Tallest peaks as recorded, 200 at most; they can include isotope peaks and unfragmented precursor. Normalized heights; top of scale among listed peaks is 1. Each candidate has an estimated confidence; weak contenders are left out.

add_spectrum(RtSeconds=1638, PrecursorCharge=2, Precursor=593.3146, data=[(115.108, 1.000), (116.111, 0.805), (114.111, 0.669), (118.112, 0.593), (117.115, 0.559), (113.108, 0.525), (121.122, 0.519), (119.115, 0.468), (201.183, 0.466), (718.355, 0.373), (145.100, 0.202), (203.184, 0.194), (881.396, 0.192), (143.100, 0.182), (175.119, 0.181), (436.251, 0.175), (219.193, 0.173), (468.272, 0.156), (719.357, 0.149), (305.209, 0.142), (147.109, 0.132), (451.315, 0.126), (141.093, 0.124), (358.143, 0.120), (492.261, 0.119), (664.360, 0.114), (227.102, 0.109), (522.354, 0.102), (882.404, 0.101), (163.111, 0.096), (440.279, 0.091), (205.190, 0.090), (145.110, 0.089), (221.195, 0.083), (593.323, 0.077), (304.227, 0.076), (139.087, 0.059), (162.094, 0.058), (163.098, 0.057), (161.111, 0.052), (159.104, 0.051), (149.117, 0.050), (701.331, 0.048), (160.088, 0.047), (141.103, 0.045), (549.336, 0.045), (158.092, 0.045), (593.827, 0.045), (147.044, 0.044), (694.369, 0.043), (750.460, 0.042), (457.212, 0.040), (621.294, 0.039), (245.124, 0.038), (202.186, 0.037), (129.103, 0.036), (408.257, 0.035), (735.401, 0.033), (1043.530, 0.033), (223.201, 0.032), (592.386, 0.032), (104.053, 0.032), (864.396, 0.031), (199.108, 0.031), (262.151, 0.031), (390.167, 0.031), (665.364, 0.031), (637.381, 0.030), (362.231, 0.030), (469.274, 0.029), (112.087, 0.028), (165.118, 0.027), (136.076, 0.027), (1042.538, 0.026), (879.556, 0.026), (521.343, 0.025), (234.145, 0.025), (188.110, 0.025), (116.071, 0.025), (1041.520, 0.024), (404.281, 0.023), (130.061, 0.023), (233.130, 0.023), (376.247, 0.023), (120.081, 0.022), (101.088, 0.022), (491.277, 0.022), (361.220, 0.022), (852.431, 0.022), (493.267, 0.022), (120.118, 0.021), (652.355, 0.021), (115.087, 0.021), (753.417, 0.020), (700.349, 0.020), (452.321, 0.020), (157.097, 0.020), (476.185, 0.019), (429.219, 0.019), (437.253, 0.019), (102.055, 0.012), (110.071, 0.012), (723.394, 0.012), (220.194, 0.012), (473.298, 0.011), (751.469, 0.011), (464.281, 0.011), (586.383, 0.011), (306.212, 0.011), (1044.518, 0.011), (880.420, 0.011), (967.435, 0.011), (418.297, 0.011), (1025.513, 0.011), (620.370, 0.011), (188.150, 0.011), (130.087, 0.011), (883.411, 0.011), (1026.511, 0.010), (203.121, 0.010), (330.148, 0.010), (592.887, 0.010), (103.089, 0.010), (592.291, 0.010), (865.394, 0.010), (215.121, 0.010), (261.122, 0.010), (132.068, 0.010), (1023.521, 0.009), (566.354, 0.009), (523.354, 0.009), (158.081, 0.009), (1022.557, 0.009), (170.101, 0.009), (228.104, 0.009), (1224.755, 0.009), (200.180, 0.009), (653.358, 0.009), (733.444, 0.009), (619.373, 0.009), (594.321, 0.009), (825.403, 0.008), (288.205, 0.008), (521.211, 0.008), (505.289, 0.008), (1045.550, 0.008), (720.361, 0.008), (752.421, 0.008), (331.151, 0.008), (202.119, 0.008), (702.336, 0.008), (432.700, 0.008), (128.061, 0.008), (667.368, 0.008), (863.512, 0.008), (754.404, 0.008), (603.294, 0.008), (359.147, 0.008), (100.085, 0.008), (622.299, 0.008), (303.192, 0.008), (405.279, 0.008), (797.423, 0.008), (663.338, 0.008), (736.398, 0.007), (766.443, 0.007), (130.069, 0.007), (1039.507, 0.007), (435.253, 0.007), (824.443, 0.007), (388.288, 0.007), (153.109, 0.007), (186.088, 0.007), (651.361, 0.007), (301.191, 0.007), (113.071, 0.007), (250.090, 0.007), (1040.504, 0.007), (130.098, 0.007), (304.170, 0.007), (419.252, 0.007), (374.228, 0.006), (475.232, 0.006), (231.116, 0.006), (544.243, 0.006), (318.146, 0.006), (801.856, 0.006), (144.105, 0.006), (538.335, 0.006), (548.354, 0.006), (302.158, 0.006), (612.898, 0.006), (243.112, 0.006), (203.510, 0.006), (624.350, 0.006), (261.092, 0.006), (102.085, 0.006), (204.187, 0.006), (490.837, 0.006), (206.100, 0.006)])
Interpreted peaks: y(1)+ (175.119); y(2)+ (262.151); y(3)+ (361.220); y(4)+ (492.261); y(5)+ (621.294); y(6)+ (718.355); b(1)+ (468.272); b(3)+ (694.369); b(4)+ (825.403); y(1)-NH3+ (158.092); y(2)-NH3+ (245.124); y(4)-NH3+ (475.232); y(5)-H2O+ (603.294); y(6)-H2O+ (700.349); y(6)-NH3+ (701.331); a(1)+ (440.279); internal MVS (318.146); internal PEM (358.143); internal PEMV (457.212); internal PEMVS (544.243); immonium E (102.055); immonium M (104.053); immonium R-NH3 (112.087); immonium Y (136.076); tag reporter (113.108); tag reporter (114.111); tag reporter (115.108); tag reporter (116.111); tag reporter (117.115); tag reporter (118.112); tag reporter (119.115); tag reporter (120.118); tag reporter (121.122); internal PEM isotope (359.147); b(1)+ isotope (469.274); y(4)+ isotope (493.267); y(5)+ isotope (622.299); y(6)-NH3+ isotope (702.336); y(6)+ isotope (719.357); y(6)+ 2nd isotope (720.361)
What it could be:
1. (itraq8)-YPEMVSR [99%]
Modified residues: an iTRAQ 8-plex tag on the N-terminus | Molecular formula: C45[13C]7H84N13[15N]O15S | Calculated mass: 1184.6166 Da | Intensity explained: 56% | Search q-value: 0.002 | Source protein: Mast cell carboxypeptidase A (CPA3, P15088) | Protein positions: 136-142 | Species: Homo sapiens | Measured neutral mass: 1184.615 Da | Order taken from the database: none

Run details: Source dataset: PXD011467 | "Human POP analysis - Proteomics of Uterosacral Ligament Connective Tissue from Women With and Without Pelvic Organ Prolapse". Organism(s): Homo sapiens. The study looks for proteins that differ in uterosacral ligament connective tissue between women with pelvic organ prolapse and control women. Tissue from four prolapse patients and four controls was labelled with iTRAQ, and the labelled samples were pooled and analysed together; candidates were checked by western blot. The sample: material: uterosacral ligament connective tissue. Peptides were generated by digestion with trypsin. The instrument in this experiment was Q Exactive.